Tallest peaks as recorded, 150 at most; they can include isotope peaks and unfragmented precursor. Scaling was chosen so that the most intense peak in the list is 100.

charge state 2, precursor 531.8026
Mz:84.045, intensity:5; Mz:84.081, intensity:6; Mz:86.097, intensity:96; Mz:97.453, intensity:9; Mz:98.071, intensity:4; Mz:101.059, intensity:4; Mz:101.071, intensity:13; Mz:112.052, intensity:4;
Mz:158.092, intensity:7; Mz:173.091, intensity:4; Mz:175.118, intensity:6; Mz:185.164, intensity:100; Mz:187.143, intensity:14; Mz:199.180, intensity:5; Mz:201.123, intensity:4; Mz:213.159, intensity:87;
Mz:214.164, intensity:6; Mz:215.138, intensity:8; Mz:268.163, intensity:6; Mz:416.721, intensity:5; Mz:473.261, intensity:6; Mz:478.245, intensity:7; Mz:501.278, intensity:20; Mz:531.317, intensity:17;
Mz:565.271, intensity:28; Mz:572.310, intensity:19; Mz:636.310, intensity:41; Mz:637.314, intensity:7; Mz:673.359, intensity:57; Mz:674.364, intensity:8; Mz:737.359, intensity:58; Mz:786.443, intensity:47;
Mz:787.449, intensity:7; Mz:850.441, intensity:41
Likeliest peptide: VLLTASGVM[Oxidation]R, firm
Modified residues: oxidation on M9
Calculated mass: 1061.5903 Da
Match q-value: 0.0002
Protein match: acetate--CoA ligase (CHLRE_01g055408v5, A8JCQ8)
Location: 228-237
Organism: Chlamydomonas reinhardtii
Assignments: 175.118 = y1, 478.245 = y4, 565.271 = y5, 636.310 = y6, 737.359 = y7, 850.441 = y8, 213.159 = b2, 158.092 = y1-NH3, 501.278 = y5-CH4SO, 572.310 = y6-CH4SO, 673.359 = y7-CH4SO, 786.443 = y8-CH4SO, 416.721 = y8-H2O 2+, 473.261 = y9-H2O 2+, 185.164 = a2, 173.091 = int TA, 187.143 = int LT-CO, 215.138 = int LT, 86.097 = immonium L/I, 214.164 = b2 isotope, 637.314 = y6 isotope, 674.364 = y7-CH4SO isotope, 787.449 = y8-CH4SO isotope

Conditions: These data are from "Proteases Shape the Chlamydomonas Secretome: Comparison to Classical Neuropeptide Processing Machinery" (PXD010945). Organism: Chlamydomonas reinhardtii. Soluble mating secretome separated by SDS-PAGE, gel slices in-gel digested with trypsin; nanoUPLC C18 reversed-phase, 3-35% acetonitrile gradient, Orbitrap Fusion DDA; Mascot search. Sample conditions: material: soluble secretome of mating gametes; extract: SDS-PAGE gel slice, tryptic digest. Cleaved with trypsin. These spectra were measured on Orbitrap Fusion.